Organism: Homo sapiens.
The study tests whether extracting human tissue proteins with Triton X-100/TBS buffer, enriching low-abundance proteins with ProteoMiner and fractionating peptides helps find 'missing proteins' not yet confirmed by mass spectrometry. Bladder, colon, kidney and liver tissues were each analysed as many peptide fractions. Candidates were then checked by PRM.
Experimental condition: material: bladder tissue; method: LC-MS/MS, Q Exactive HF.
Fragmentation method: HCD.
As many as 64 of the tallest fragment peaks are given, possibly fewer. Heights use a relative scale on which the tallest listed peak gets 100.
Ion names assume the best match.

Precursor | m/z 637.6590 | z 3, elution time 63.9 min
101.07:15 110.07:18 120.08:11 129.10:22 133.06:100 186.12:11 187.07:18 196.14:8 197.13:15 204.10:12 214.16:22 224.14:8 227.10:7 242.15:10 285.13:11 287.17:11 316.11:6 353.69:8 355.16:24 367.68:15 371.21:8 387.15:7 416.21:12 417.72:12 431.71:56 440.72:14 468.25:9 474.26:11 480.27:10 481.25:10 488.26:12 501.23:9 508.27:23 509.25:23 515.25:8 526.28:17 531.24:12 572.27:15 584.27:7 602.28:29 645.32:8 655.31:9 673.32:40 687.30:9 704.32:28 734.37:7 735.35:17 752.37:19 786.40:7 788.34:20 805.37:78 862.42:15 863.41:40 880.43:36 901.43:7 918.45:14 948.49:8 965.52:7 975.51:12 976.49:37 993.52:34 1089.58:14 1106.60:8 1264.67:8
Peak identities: 133.06 (y1+ +N), 204.10 (y2+ +A), 704.32 (y7+), 805.37 (y8+ +T), 918.45 (y9+ +I), 242.15 (b2+ +QL), 526.28 (b4+ +FH), 752.37 (b6+ +PE), 880.43 (b7+ +Q), 440.72 (b7++), 993.52 (b8+ +L), 1106.60 (b9+ +I), 1264.67 (b11+ +TG), 187.07 (y2-NH3+), 687.30 (y7-NH3+), 788.34 (y8-NH3+), 901.43 (y9-NH3+), 224.14 (b2-H2O+), 371.21 (b3-H2O+), 508.27 (b4-H2O+), 509.25 (b4-NH3+), 734.37 (b6-H2O+), 735.35 (b6-NH3+), 367.68 (b6-H2O++), 862.42 (b7-H2O+), 863.41 (b7-NH3+), 431.71 (b7-H2O++), 975.51 (b8-H2O+), 976.49 (b8-NH3+), 488.26 (b8-H2O++), 1089.58 (b9-NH3+), 101.07 (a1+), 214.16 (a2+), 965.52 (a8+), 186.12 (int. GK), 227.10 (int. PE), 285.13 (int. FH), 287.17 (int. TGK), 316.11 (int. EDA), 355.16 (int. PEQ), 387.15 (int. EDAA), 416.21 (int. TGKE), 468.25 (int. PEQL), 110.07 (Imm-H), 120.08 (Imm-F)
Likeliest peptide: QLFHPEQLITGKEDAAN [70%] / QIFHPEQLITGKEDAAN [30%]